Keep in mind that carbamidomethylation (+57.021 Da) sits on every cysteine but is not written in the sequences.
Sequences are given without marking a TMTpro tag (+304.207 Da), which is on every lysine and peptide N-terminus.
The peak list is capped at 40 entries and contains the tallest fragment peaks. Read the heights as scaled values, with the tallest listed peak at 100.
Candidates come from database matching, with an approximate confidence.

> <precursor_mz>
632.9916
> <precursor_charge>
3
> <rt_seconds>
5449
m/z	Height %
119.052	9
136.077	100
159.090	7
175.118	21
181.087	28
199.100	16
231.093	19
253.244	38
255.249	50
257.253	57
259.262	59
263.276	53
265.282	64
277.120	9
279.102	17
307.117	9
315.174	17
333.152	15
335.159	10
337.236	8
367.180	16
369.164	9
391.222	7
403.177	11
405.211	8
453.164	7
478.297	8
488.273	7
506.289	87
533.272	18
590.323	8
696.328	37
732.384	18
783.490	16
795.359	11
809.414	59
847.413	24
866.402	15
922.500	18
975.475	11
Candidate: SNPEDQILYQTER
Estimated probability: 99%
Modifications: only the fixed ones | Formula: C75[13C]7H130N20[15N]2O29 | Calculated monoisotopic mass: 1895.9550 Da | Bonds covered: 9 of 12 | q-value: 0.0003 | Precursor neutral mass: 1895.953 Da | Stretches of unproven order: S1-N2, P3-E4, T11-E12
Marked peaks: Imm-Y 136.077; y1 175.118; y3 405.211; a2 478.297; b2-H2O 488.273; b2 506.289; y4 533.272; y5 696.328; b4 732.384; y6 809.414; b5 847.413; y7 922.500; b6 975.475

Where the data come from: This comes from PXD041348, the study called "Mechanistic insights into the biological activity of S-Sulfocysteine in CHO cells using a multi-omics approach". Species of origin: Cricetulus griseus. Sample details: run type: fraction series; strain: CHO-K1 GS; material: cells; extract: tryptic peptides, high pH reversed-phase fraction; fraction: fraction 1. enzyme=trypsin. Recorded on timsTOF Pro.